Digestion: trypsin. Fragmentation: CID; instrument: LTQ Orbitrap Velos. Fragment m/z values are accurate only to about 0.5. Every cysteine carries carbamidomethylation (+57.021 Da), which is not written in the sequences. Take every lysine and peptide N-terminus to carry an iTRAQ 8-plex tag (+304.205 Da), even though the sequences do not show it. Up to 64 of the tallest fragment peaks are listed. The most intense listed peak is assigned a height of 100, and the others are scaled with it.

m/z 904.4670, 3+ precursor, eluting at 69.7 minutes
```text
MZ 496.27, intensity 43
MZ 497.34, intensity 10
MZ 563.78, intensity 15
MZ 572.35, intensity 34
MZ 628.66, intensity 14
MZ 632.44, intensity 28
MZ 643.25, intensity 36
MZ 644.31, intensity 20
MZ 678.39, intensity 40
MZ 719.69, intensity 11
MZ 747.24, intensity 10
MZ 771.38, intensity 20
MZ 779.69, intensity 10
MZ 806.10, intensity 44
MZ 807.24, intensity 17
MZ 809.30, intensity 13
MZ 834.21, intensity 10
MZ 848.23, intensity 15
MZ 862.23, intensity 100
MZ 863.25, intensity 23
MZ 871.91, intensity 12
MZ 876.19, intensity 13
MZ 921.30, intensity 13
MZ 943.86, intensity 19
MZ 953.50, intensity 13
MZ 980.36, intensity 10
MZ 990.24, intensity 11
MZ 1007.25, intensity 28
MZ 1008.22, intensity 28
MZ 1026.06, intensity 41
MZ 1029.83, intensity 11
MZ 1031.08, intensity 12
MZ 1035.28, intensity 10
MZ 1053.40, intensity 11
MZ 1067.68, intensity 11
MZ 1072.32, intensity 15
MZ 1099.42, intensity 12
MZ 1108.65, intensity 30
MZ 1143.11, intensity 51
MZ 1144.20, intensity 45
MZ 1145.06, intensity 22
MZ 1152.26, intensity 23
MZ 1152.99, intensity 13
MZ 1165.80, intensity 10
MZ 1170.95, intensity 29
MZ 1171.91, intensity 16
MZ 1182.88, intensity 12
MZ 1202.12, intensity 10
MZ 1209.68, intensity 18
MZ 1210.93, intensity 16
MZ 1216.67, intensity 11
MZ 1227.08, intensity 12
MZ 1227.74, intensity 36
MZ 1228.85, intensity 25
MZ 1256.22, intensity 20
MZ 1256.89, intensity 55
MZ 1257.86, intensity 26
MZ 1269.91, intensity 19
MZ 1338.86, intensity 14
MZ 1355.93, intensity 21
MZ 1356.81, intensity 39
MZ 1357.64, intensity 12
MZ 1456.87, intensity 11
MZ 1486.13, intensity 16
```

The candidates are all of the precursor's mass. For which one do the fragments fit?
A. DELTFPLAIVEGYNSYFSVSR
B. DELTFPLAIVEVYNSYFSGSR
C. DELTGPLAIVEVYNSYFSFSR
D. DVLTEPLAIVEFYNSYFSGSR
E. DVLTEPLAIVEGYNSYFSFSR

E fits best. Matched b and y ion counts: 1 for A, 1 for B, 6 for C, 9 for D and 14 for E.

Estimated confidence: 99%
What each peak is:
- b9, 1256.89
- b18-18^2, 1143.11
- y6, 806.10
- y4, 496.27
- b16-18^2, 1026.06
- b10^2, 678.39
- y11, 1356.81
- y10, 1227.74
- y5, 643.25
- b8^2, 572.35
- b17^2, 1108.65
- b3, 632.44
- b9+i, 1257.86
- y10+i, 1228.85
- b18^2, 1152.26
- b10, 1355.93
- b12^2, 771.38
- y5+i, 644.31
- y6+i, 807.24
- b15^2, 953.50
- y11+i, 1357.64
- y17^2, 990.24
- y4+i, 497.34
- b16^2, 1035.28